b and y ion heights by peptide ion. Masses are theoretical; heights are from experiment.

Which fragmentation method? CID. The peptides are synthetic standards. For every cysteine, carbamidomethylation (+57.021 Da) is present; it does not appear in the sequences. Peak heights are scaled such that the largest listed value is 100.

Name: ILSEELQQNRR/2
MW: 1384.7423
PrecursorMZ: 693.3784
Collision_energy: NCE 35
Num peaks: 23
227.1754 15 b2
314.2074 16 b3
331.2201 3 y2
351.1937 6 y5²⁺
407.7357 49 y6²⁺
443.2500 3 b4
472.2570 68 y7²⁺
536.7783 9 y8²⁺
572.2926 47 b5
573.3216 16 y4
580.2944 21 y9²⁺
606.3226 13 b10²⁺
636.8364 37 y10²⁺
685.3767 100 b6
701.3801 3 y5
813.4352 6 b7
814.4642 14 y6
941.4938 4 b8
943.5068 5 y7
1055.5367 24 b9
1072.5494 3 y8
1159.5814 6 y9
1211.6378 35 b10

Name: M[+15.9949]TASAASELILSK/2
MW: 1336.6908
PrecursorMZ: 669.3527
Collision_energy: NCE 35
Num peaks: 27
234.1448 12 y2
249.0903 30 b2
320.1275 14 b3
347.2289 30 y3
395.2395 1 y7²⁺
407.1595 7 b4
460.3130 36 y4
466.2766 1 y9²⁺
478.1966 6 b5
509.7926 1 y10²⁺
545.3112 1 y11²⁺
549.2337 8 b6
573.3970 12 y5
595.8350 1 y12²⁺
636.2657 3 b7
702.4396 12 y6
765.3083 3 b8
789.4716 49 y7
860.5088 73 y8
878.3924 8 b9
931.5459 43 y9
991.4765 14 b10
1018.5779 100 y10
1089.6150 39 y11
1104.5605 9 b11
1190.6627 3 y12
1191.5925 5 b12

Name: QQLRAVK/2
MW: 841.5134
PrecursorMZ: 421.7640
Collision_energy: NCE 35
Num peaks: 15
147.1128 48 y1
237.1634 5 y4²⁺
246.1812 9 y2
257.1244 14 b2
299.1770 11 b5²⁺
317.2183 15 y3
348.7112 96 b6²⁺
357.7347 16 y6²⁺
370.2085 6 b3
473.3195 10 y4
526.3096 5 b4
586.4035 40 y5
597.3467 10 b5
696.4152 100 b6
714.4621 28 y6

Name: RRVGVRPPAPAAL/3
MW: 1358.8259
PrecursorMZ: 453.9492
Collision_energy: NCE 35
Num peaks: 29
132.1019 6 y1
157.1084 4 b2²⁺
203.1390 12 y2
206.6426 1 b3²⁺
235.1533 1 b4²⁺
274.1761 1 y3
284.6875 1 b5²⁺
313.2095 1 b2
362.7381 42 b6²⁺
371.2289 10 y4
396.7400 2 y8²⁺
412.2779 1 b3
442.2660 3 y5
459.7909 1 b8²⁺
474.7849 2 y10²⁺
495.3094 28 b9²⁺
524.3191 1 y11²⁺
539.3188 1 y6
543.8358 3 b10²⁺
568.3678 1 b5
579.3544 63 b11²⁺
602.3697 2 y12²⁺
614.8729 100 b12²⁺
636.3715 8 y7
724.4689 1 b6
792.4727 1 y8
891.5411 1 y9
948.5625 1 y10
1047.6310 1 y11